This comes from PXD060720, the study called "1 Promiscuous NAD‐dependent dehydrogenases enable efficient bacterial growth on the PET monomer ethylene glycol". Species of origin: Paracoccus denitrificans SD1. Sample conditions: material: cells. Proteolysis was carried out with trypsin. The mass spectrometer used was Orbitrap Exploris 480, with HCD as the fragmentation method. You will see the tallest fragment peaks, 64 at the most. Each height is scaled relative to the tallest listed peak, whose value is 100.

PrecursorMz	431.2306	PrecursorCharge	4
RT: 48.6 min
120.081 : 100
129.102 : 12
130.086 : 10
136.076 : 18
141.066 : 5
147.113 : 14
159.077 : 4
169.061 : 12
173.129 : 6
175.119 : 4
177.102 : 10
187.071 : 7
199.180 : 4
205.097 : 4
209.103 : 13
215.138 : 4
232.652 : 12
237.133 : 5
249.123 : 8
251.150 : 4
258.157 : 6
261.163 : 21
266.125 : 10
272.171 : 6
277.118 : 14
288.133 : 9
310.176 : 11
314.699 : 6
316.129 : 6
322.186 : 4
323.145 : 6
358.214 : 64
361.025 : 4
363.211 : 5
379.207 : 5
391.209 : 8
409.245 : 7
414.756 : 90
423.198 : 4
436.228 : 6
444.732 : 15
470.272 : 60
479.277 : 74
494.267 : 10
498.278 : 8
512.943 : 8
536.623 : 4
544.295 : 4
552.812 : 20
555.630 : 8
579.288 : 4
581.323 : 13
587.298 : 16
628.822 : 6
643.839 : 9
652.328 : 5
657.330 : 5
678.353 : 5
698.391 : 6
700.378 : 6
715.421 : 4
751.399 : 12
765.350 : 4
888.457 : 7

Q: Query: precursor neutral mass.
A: 1720.893 Da = 4 × (m/z − 1.00728).

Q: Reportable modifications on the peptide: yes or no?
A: Nope.

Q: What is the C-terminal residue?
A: Lysine, K.

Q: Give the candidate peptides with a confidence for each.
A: GGAHLLGEVHVQDVYK - 99%

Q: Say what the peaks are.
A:
| m/z | ion |
|---|---|
| 129.102 | y1-H2O |
| 130.086 | y1-NH3 |
| 136.076 | immonium Y |
| 147.113 | y1 |
| 266.125 | int GAH |
| 310.176 | y2 |
| 322.186 | int AHL |
| 323.145 | b4 |
| 379.207 | int GAHL |
| 409.245 | y3 |
| 423.198 | int GEVH |
| 436.228 | b5 |
| 444.732 | y7^2+ |
| 494.267 | y8^2+ |
| 512.943 | y13^3+ |
| 536.623 | y14^3+ |
| 555.630 | y15^3+ |
| 587.298 | y10^2+ |
| 643.839 | y11^2+ |
| 652.328 | y5 |
| 657.330 | b13^2+ |
| 700.378 | y12^2+ |
| 751.399 | y6 |
| 888.457 | y7 |